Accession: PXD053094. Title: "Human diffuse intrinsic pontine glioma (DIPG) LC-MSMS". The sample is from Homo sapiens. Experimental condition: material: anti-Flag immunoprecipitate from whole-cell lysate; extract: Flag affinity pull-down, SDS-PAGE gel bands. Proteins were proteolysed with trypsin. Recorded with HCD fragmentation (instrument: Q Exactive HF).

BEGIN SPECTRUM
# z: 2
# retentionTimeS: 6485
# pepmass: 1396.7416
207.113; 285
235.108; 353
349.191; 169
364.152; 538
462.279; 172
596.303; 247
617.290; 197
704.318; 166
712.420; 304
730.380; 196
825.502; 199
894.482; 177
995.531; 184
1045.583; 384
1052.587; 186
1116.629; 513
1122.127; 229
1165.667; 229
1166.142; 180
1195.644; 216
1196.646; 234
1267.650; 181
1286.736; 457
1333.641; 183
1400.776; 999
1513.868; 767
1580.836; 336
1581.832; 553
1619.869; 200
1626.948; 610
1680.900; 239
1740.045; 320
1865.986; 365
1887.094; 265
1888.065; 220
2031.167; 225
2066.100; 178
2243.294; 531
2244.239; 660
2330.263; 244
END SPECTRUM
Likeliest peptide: SFEVSPDGSFLLINGIAGYLHLLAMK [near certain]
Mods: none
Formula: C130H202N30O36S
Precursor mass error: +2.4 ppm
Share of listed intensity explained: 55%
Bonds covered: 17 of 25
Order not shown by the fragments: S1-F2, P6-D7, G8-S9, G15-I16, G18-Y19, H21-L22, A24-K26
Peak identities: 349.191 is y3, 462.279 is y4, 712.420 is y6, 825.502 is y7, 1045.583 is y9, 1116.629 is y10, 1286.736 is y12, 1400.776 is y13, 1513.868 is y14, 1626.948 is y15, 1740.045 is y16, 1887.094 is y17, 2031.167 is y19, 1122.127 is y21^2, 2330.263 is y22, 235.108 is b2, 364.152 is b3, 207.113 is a2